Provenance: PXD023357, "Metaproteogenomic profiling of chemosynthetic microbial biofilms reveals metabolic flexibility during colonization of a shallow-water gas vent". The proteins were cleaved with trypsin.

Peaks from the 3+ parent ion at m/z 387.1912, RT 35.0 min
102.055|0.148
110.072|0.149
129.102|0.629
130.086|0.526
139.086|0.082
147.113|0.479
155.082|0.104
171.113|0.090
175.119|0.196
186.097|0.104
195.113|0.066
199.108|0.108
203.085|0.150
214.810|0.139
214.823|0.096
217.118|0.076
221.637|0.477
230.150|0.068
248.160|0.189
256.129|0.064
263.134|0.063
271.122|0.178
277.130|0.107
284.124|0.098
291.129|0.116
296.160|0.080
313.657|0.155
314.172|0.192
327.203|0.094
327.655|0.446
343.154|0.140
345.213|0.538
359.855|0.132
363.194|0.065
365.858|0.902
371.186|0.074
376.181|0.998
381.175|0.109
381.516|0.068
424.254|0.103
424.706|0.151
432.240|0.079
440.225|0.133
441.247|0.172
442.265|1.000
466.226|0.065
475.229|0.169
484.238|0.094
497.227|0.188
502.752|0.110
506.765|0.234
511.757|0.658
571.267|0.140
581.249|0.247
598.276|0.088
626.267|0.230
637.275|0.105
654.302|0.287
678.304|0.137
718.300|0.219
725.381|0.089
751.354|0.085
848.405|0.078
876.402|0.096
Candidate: M(ox)MRPGEPPTK
Confidence: strong
Lower-ranked matches: MM(ox)RPGEPPTK - very weak
The doubt is over which residue is modified.
Mods: oxidation on M1 | Formula: C48H82N14O15S2 | Precursor error: -0.7 ppm | Intensity explained: 52%
Labelled peaks for the first candidate: 102.055 = E immonium | 129.102 = y1-H2O | 130.086 = y1-NH3 | 147.113 = y1 | 221.637 = y4++ | 230.150 = y2-H2O | 248.160 = y2 | 284.124 = int PGE | 296.160 = int PPT | 327.203 = y3-H2O | 345.213 = y3 | 363.194 = y7++ | 365.858 = prec-CH4SO+++ | 371.186 = b3-CH4SO | 381.175 = int PGEP | 381.516 = prec-NH3+++ | 424.254 = y4-H2O | 432.240 = y8-H2O++ | 440.225 = int RPGE | 441.247 = y8++ | 442.265 = y4 | 506.765 = y9++ | 654.302 = b6-CH4SO | 718.300 = b6 | 725.381 = y7 | 751.354 = b7-CH4SO | 848.405 = b8-CH4SO